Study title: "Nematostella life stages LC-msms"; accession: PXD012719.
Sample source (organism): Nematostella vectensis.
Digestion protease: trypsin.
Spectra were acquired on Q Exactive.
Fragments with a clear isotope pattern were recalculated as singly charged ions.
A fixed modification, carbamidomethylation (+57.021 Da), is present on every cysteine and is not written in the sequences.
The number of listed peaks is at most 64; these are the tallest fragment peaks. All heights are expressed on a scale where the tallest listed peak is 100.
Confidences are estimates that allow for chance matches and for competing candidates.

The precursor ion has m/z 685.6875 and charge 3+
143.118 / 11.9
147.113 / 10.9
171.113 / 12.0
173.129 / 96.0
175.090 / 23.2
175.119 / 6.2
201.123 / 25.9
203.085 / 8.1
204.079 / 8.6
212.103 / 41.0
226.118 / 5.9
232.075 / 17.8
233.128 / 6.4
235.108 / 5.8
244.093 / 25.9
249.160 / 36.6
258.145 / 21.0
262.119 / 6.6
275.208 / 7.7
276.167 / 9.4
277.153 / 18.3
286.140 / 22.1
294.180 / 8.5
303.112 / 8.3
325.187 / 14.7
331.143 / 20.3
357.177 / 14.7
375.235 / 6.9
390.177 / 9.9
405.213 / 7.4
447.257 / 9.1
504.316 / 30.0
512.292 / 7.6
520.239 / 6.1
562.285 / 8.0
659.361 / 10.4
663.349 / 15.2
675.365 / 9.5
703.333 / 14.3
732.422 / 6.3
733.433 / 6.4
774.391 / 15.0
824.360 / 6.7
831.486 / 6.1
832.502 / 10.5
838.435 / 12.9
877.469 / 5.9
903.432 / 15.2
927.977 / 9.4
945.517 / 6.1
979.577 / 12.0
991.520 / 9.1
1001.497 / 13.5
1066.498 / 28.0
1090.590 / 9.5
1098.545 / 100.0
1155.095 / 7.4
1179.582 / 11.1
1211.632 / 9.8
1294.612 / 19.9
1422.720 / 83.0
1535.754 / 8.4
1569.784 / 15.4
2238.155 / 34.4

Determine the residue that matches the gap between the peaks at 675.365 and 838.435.
The match is tyrosine (Y): gap 163.070, residue mass 163.063.

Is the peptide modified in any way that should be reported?
No, none.

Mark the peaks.
y1 at 147.113 | y2 at 275.208 | y4 at 447.257 | y5 at 562.285 | y6 at 675.365 | y7 at 838.435 | y8 at 1001.497 | y9 at 1098.545 | y10 at 1211.632 | y11 2+ at 663.349 | y12 at 1422.720 | y13 at 1569.784 | y16 2+ at 927.977 | b2 at 201.123 | b3 at 258.145 | a2 at 173.129 | int LG-CO at 143.118 | int LG at 171.113 | int PN at 212.103 | int YI-CO at 249.160 | int YI at 277.153 | int GLD at 286.140 | int PNL at 325.187

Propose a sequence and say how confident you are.
SLGLDFPNLPYYIDGDKK - 0.99

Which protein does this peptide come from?
glutathione transferase (NEMVEDRAFT_v1g184426, A7S183), residues 47 to 64.

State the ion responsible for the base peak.
The ion observed at m/z 1098.545 is y9. It represents the last 9 residues (PYYIDGDKK), charge 1+.

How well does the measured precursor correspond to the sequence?
The expected m/z is 685.6860, making the error +2.2 ppm.